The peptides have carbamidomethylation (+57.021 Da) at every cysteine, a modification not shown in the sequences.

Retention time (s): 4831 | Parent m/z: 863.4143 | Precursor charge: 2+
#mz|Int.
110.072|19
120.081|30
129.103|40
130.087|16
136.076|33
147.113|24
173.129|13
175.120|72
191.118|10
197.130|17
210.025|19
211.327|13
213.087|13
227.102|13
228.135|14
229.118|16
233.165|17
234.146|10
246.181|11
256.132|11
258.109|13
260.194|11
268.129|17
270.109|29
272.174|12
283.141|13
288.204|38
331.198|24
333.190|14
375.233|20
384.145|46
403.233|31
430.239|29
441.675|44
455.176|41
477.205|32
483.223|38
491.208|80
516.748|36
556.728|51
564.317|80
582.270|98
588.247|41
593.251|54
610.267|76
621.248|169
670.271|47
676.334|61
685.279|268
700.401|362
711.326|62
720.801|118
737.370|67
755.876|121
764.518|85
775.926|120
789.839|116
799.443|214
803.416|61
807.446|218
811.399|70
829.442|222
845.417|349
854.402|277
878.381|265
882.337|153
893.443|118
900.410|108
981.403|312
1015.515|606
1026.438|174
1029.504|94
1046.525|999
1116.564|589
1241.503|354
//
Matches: {"TGEGAGHTWEPEVSLR": 0.90}
Modifications: none; Formula: C74H112N22O26; Precursor error: +1.3 ppm; Explained intensity: 31%; Cleavages seen: 7 of 15; Source protein: Cathepsin B (BN1205_002170, B6KHH7); Taxon: Toxoplasma gondii; Precursor neutral mass: 1724.814 Da
What each peak is: y8 at 1015.515 | y9 at 1116.564 | y6 at 700.401 | prec-H2O++ at 854.402 | y7 at 829.442 | b10 at 1026.438 | b7 at 610.267 | y1 at 175.120 | y2 at 288.204 | b3-H2O at 270.109 | y3 at 375.233 | Imm-H at 110.072 | internal-EGA at 258.109

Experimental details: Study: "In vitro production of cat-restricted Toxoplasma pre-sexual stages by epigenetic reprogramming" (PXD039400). The study covers Homo sapiens and Toxoplasma gondii RH. Conditions of this sample: strain: RH AP2XII-1 mAID / AP2XI-2 mAID; material: infected human foreskin fibroblast cells; genotype: AP2XII-1 and AP2XI-2 conditional double knockdown (auxin-inducible degron); treatment: indole-3-acetic acid (AP2 depletion); time: 48 h; medium: DMEM with 10% fetal bovine serum. Proteins were proteolysed with trypsin. Source instrument: Q Exactive HF.